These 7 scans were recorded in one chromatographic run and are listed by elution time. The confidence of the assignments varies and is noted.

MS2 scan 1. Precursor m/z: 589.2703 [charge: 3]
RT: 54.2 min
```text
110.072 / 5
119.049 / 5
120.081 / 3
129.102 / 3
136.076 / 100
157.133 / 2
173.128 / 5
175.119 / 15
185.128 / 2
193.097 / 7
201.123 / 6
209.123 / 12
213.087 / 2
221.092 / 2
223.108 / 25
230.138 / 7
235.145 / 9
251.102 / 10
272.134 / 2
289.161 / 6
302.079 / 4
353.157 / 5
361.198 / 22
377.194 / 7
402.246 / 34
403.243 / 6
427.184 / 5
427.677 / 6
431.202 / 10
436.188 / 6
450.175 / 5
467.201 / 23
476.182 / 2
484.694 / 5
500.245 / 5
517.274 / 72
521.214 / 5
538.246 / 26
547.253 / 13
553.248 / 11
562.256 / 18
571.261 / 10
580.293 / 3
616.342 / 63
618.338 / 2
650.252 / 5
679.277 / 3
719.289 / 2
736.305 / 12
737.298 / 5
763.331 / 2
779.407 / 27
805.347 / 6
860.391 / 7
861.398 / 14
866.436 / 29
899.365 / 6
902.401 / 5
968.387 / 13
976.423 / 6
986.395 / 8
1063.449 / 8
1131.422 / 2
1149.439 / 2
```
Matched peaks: 175.119 (y1 +R), 289.161 (y2 +N), 402.246 (y3 +L), 517.274 (y4 +D), 616.342 (y5 +V), 779.407 (y6 +Y), 866.436 (y7 +S), 353.157 (b3 +NTH), 467.201 (b4 +N), 679.277 (b6 +PD), 736.305 (b7 +G), 899.365 (b8 +Y), 986.395 (b9 +S), 272.134 (y2-NH3), 500.245 (y4-NH3), 450.175 (b4-NH3), 968.387 (b9-H2O), 484.694 (b9-H2O++), 193.097 (GY-CO internal), 213.087 (PD internal), 221.092 (GY internal), 223.108 (YS-CO internal), 251.102 (YS internal), 110.072 (immonium H), 136.076 (immonium Y)
ID: NTHNPDGYSYVDLNR at M+1 (prob. 99%)

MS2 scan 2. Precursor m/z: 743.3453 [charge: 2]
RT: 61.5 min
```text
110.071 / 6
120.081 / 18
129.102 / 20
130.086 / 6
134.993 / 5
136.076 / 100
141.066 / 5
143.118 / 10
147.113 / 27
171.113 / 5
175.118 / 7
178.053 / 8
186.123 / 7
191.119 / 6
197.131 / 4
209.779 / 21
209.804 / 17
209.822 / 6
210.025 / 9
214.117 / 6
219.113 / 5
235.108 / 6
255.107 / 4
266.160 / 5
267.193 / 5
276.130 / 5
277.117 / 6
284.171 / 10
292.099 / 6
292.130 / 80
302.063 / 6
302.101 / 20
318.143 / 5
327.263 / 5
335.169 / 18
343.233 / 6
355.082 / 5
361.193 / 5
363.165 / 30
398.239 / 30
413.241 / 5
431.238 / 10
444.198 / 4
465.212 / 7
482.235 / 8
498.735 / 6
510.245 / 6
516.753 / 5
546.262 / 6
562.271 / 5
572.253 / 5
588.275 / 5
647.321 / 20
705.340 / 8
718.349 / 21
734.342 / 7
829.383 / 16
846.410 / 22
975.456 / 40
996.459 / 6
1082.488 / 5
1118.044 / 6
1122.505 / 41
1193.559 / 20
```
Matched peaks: 147.113 (y1 +K), 284.171 (y2 +H), 431.238 (y3 +F), 546.262 (y4 +D), 647.321 (y5 +T), 718.349 (y6 +A), 846.410 (y7 +Q), 975.456 (y8 +E), 1122.505 (y9 +F), 1193.559 (y10 +A), 292.130 (b3 +AGY), 363.165 (b4 +A), 129.102 (y1-H2O), 130.086 (y1-NH3), 266.160 (y2-H2O), 829.383 (y7-NH3), 588.275 (y10-H2O++), 335.169 (a4), 191.119 (AF-CO internal), 219.113 (AF internal), 235.108 (YA internal), 277.117 (FE internal), 110.071 (immonium H), 120.081 (immonium F), 136.076 (immonium Y)
ID: AGYAFEQATDFHK at M+1 (prob. 99%)

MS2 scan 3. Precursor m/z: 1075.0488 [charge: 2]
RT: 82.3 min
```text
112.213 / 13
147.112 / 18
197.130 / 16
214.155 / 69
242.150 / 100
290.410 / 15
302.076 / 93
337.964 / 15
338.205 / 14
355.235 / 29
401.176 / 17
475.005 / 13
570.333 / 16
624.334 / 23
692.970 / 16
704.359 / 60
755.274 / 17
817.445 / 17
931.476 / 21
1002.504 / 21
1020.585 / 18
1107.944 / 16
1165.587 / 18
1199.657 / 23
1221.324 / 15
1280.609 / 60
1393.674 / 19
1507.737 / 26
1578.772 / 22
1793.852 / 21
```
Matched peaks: 147.112 (y1 +K), 704.359 (y6), 817.445 (y7 +L), 931.476 (y8 +N), 1002.504 (y9 +A), 1165.587 (y10 +Y), 1280.609 (y11 +D), 1393.674 (y12 +L), 1507.737 (y13 +N), 1578.772 (y14 +A), 1793.852 (y16 +SQ), 242.150 (b2 +QI), 355.235 (b3 +I), 570.333 (b5 +SQ), 338.205 (b3-NH3), 624.334 (b6-NH3), 214.155 (a2), 401.176 (SQAN internal)
ID: QIISQANLDYANLSNDQIK at M+1 (prob. 99%)

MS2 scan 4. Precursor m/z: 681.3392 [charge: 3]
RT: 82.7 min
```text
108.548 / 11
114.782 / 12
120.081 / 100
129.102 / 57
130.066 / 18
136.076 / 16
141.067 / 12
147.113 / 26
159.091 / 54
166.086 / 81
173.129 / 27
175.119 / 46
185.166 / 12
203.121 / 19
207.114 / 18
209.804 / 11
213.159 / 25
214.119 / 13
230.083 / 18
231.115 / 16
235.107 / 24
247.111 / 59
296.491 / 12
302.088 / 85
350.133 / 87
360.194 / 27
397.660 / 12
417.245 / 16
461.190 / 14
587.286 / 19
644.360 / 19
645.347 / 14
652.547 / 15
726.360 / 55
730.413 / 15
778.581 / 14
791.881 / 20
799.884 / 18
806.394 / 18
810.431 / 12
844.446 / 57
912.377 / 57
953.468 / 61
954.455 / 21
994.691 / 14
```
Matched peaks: 147.113 (y1 +K), 806.394 (y8), 953.468 (y9 +F), 726.360 (y14++), 791.881 (y15++ +M), 247.111 (b2 +VM(ox)), 360.194 (b3 +L), 129.102 (y1-H2O), 350.133 (FSD internal), 120.081 (immonium F)
ID: VM(ox)LVMPSQSVFSDSGNAKK at M+1 (prob. 90%)

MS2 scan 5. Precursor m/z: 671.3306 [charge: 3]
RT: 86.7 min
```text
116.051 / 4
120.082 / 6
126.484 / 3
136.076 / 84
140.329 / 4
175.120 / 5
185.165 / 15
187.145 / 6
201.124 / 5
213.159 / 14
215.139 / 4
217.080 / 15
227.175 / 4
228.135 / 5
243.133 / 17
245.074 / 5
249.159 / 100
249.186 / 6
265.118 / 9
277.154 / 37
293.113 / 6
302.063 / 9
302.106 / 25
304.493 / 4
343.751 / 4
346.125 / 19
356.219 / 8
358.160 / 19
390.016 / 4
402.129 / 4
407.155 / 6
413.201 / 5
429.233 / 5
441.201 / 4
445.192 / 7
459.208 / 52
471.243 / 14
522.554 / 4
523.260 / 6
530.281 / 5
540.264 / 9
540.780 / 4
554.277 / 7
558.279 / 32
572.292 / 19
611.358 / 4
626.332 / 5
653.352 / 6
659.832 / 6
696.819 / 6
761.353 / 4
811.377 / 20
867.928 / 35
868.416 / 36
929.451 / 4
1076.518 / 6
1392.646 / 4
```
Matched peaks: 175.120 (y1 +R), 523.260 (y4 +YGQ), 929.451 (y7 +DKY), 1076.518 (y8 +F), 659.832 (y10++ +LE), 811.377 (y13++ +TSD), 867.928 (y14++ +L), 277.154 (b2 +YI), 249.159 (a2), 187.145 (LT-CO internal), 215.139 (LT internal), 227.175 (IL internal), 243.133 (LE internal), 358.160 (DLE internal), 445.192 (SDLE internal), 120.082 (immonium F), 136.076 (immonium Y)
ID: YILTSDLEFDKYYGQR at M+1 (prob. 85%); alternatively something unlisted (prob. 15%)

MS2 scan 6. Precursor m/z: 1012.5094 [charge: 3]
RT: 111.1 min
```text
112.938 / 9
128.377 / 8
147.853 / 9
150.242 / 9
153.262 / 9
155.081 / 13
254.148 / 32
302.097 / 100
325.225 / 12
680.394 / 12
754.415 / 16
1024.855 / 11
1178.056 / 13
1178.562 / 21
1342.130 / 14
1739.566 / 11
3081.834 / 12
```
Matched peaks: 1178.056 (y20++), 155.081 (b2 +GP), 254.148 (b3 +V), 680.394 (b7), 1178.562 (y20++ M+1)
ID: GPVVVDIPVDYSFNHELGTQILEDQIH at M+1 (prob. 35%); alternatively GPVVVDIPVDYSFN(deam)HELGTQILEDQIH (prob. 15%); alternatively something unlisted (prob. 50%)
The 1 Da shift has two readings: isotope or deamidation.

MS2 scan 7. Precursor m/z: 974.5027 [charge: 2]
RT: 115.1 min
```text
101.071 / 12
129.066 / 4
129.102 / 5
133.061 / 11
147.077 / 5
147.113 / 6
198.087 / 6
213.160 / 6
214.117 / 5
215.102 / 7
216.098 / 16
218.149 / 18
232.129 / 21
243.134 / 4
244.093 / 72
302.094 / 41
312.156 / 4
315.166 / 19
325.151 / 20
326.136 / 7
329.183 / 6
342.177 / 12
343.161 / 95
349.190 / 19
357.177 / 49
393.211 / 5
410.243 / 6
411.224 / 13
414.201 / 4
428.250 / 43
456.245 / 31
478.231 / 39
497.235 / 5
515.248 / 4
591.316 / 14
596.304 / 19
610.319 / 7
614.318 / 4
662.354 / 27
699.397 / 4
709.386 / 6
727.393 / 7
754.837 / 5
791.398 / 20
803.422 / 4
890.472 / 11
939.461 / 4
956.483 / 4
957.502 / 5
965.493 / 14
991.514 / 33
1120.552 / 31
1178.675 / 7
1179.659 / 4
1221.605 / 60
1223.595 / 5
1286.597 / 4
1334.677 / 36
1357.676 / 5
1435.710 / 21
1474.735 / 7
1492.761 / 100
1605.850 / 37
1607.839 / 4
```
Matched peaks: 147.113 (y1 +K), 218.149 (y2 +A), 349.190 (y3 +M), 478.231 (y4 +E), 591.316 (y5 +I), 662.354 (y6 +A), 791.398 (y7 +E), 890.472 (y8 +V), 991.514 (y9 +T), 1120.552 (y10 +E), 1221.605 (y11 +T), 1334.677 (y12 +L), 1435.710 (y13 +T), 1492.761 (y14 +G), 1605.850 (y15 +I), 803.422 (y15++), 215.102 (b2 +VN(deam)), 343.161 (b3 +Q), 456.245 (b4 +I), 614.318 (b6 +GT), 727.393 (b7 +L), 957.502 (b9 +TE), 1357.676 (b13), 129.102 (y1-H2O), 1474.735 (y14-H2O), 325.151 (b3-H2O), 326.136 (b3-NH3), 596.304 (b6-H2O), 709.386 (b7-H2O), 939.461 (b9-H2O), 315.166 (a3), 428.250 (a4), 965.493 (parent-H2O++), 216.098 (N(deam)Q-CO internal), 243.134 (IE internal), 244.093 (N(deam)Q internal), 357.177 (N(deam)QI internal), 414.201 (N(deam)QIG internal), 101.071 (immonium Q)
ID: VN(deam)QIGTLTETVEAIEMAK (prob. 98%)

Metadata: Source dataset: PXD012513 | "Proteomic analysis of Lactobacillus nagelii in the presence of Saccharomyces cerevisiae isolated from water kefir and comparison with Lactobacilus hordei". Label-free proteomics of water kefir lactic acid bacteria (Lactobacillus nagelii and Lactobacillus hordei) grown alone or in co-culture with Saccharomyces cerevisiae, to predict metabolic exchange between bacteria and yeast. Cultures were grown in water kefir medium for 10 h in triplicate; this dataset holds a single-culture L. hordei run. Recorded for this sample: organism: Liquorilactobacillus hordei; strain: TMW 1.1822; material: whole culture cells; treatment: none (single culture); time: 10 hour; medium: water kefir medium. Peptides were generated by digestion with trypsin. The spectra come from Q Exactive HF, and fragmentation was by HCD.